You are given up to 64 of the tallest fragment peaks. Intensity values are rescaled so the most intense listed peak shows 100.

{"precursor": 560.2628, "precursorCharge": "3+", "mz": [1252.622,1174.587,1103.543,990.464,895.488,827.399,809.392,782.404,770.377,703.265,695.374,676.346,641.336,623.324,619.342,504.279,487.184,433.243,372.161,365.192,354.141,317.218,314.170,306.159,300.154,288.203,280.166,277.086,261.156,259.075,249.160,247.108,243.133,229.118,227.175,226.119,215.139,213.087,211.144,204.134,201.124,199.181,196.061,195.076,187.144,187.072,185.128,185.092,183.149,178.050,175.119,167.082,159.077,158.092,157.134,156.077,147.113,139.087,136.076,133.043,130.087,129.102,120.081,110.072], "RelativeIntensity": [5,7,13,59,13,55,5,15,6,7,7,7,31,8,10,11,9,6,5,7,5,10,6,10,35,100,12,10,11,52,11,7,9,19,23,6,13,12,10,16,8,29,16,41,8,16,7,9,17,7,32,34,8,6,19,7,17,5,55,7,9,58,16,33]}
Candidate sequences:
- EM(+15.99)IDALYGEHTDLR, probability 99%
Formula: C71H111N19O26S; Mass error: -0.2 ppm; Cleavages seen: 10 of 13; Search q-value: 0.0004; Observed mass: 1677.767 Da
Fragment annotation: 288.203 y2 | 990.464 y8 | 827.399 y7 | 136.076 Y immonium | 259.075 b2-H2O | 300.154 int. IDA | 110.072 H immonium | 175.119 y1 | 641.336 y5 | 229.118 int. ID | 157.134 int. AL-CO | 187.072 int. DA | 1103.543 y9 | 213.087 b2-CH4SO | 504.279 y4 | 277.086 b2 | 487.184 b4-H2O | 201.124 int. ID-CO | 159.077 int. DA-CO | 623.324 y5-H2O | 185.128 int. AL | 1174.587 y10 | 770.377 y6 | 158.092 y1-NH3 | 354.141 int. HTD | 809.392 y7-H2O | 372.161 b3-H2O

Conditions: Species listed for the study: Spodoptera frugiperda and Trichoplusia ni. Protease: trypsin. Processing: isotope clusters collapsed and converted to charge 1; other peaks left as measured.